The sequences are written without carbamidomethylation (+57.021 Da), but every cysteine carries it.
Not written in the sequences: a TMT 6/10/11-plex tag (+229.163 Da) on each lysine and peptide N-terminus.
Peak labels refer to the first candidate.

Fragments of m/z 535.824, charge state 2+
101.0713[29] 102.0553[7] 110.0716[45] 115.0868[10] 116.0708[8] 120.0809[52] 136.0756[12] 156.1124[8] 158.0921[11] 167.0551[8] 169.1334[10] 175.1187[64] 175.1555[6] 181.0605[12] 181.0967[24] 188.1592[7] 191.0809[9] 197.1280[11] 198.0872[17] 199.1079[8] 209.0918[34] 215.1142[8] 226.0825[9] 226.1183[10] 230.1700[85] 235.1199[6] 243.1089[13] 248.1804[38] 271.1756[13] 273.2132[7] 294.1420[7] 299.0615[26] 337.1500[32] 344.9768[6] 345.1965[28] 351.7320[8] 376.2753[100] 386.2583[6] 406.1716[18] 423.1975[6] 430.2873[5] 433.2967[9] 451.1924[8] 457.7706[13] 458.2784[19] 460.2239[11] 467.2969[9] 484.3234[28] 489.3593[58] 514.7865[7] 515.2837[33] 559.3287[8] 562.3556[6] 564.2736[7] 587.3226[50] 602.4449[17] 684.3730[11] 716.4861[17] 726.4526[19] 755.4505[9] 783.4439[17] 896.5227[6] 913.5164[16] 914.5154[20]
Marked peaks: 175.12 y1; 484.32 y4; 726.45 y6; 345.20 b1; 458.28 b2; 587.32 b3; 684.37 b4; 783.44 b5; 896.52 b6; 158.09 y1-NH3; 271.18 y2-NH3; 467.30 y4-NH3; 430.29 a2; 559.33 a3; 755.45 a5; 102.06 E immonium; 230.17 intact tag
Candidates, best first:
* DLEPVLR [0.98]
Mods: only the fixed ones
Formula: C45[13C]4H84N11[15N]O14
Theoretical neutral mass: 1069.6334 Da
Cleavages seen: 6 of 6
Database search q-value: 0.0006
Termini: one end was not made by the enzyme
Residues whose order the peaks leave open: none

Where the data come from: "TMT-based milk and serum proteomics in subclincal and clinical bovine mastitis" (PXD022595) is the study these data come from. Sample: Bos taurus. Experimental condition: material: serum. Proteins were cut into peptides with trypsin. Spectrometer: Q Exactive.